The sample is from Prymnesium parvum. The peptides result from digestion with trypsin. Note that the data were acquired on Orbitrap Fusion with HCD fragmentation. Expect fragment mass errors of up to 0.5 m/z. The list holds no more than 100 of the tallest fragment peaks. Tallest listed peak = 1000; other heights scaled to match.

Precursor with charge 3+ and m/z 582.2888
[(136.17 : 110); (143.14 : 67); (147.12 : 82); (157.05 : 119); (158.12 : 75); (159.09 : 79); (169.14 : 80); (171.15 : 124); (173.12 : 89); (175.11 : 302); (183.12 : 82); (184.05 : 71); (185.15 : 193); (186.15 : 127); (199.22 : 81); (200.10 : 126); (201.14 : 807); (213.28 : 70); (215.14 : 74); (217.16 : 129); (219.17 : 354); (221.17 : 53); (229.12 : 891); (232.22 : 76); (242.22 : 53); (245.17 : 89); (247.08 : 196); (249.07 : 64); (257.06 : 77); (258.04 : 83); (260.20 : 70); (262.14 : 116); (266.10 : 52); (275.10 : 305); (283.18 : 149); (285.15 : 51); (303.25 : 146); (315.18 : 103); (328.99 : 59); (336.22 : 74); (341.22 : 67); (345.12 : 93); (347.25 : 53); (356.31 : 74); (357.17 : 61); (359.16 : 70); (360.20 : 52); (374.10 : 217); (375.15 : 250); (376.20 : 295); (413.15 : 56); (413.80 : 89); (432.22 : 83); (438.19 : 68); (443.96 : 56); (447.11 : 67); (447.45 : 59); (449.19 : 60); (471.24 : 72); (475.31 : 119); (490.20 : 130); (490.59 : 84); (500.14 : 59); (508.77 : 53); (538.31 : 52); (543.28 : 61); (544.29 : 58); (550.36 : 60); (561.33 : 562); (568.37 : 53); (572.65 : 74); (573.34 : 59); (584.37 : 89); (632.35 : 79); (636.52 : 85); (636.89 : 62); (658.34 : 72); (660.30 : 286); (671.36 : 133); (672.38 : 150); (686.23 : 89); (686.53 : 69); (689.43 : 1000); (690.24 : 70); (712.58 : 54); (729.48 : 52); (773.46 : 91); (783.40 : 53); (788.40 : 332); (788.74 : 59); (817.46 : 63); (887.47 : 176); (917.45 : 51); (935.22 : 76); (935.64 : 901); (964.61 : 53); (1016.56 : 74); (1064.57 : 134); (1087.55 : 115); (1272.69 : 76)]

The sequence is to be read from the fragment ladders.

The precursor m/z of 582.2888 at charge 3+ translates to a neutral mass of 1743.845 Da.

y fragments, read from the C-terminus, starting with one water and one proton (19.018):
y1 175.11: +156.09 = R
y2 303.25: +128.14 = K/Q
y3 432.22: +128.97 = E
y4 561.33: +129.11 = E
y5 660.30: +98.97 = V
y6 773.46: +113.16 = L/I
y7 887.47: +114.01 = N
y8 1016.56: +129.09 = E
y9 1087.55: +70.99 = A
y11 1272.69: +185.14 = possibly A + N, or G + K/Q (order not shown)
Delta (MH+ - last y): 472.16 = a stretch that the mass alone does not identify

b ions in order from the N-terminus, measured from a proton (1.007):
b2 275.10: +274.09 = possibly C(+57.02) + N, or H + H (order not shown)
b3 374.10: +99.00 = V
b(n) 658.34: +284.24 = possibly F + H, or H + M(+15.99), or K/Q + R (order not shown)
b(n) 729.48: +71.14 = A

The complement of y 1272.69 lies 99.07 from b 374.10: V

What the steps support is <gap 274.09>VV<gap 185.14>AENLVEE(K/Q)R; they leave the rest open. Mass does not tell L from I, so L stands for either.

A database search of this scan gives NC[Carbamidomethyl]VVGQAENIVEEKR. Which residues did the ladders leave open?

NC[Carbamidomethyl] weighs 274.074, for the gap of 274.09.
GQ weighs 185.080, for the gap of 185.14.
Whole peptide: calculated 1743.857 Da, measured 1743.845.

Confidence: 0.99
Ions assigned: {"561.33": "y4", "275.10": "b2", "175.11": "y1", "660.30": "y5", "374.10": "b3", "247.08": "a2", "887.47": "y7", "303.25": "y2", "157.05": "y1-H2O", "1087.55": "y9", "773.46": "y6", "686.23": "y12++", "258.04": "b2-NH3", "432.22": "y3", "257.06": "b2-H2O", "1272.69": "y11", "1016.56": "y8", "658.34": "b6", "636.89": "y11++", "508.77": "y8++", "729.48": "b7", "285.15": "y2-H2O"}